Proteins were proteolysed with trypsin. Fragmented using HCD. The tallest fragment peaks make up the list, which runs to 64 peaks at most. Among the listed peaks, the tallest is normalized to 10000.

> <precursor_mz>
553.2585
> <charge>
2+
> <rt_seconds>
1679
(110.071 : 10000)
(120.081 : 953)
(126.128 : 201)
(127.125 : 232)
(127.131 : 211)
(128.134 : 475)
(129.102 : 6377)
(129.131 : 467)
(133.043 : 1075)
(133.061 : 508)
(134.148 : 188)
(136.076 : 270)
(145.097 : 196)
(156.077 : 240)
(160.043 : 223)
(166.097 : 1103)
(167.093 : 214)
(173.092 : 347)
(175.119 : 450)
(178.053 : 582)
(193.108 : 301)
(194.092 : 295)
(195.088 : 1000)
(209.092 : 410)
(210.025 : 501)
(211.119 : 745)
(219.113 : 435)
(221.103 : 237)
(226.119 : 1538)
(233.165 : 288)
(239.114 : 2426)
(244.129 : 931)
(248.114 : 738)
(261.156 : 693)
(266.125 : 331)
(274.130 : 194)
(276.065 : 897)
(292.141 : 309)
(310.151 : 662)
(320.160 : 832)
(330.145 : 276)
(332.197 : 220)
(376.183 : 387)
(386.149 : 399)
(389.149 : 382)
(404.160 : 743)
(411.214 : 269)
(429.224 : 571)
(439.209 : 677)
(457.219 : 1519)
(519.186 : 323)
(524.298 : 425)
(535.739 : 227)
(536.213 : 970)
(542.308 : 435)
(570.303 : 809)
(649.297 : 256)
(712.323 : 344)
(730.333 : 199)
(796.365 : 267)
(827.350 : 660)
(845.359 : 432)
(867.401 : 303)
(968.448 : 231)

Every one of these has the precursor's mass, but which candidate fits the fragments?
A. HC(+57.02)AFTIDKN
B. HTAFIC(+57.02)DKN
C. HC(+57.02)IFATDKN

B
b and y ions matched to peaks: 6 for A, 14 for B and 6 for C.

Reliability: very strong, 99%
Fragment matches: immonium H (110.07); immonium F (120.08); immonium C(cam) (133.04); y1 (133.06); internal TA-CO (145.10); internal TA (173.09); a2 (211.12); internal AF (219.11); b2-H2O (221.10); b2 (239.11); y2-NH3 (244.13); y2 (261.16); internal C(+57.02)D (276.07); b3-H2O (292.14); b3 (310.15); internal TAF (320.16); internal AFI (332.20); y3 (376.18); internal IC(+57.02)D (389.15); internal C(+57.02)DK (404.16); a4 (429.22); b4-H2O (439.21); b4 (457.22); y4-NH3 (519.19); y4 (536.21); a5 (542.31); b5 (570.30); y5 (649.30); b6-H2O (712.32); b6 (730.33); y6 (796.37); b7-H2O (827.35); b7 (845.36); y7 (867.40); y8 (968.45)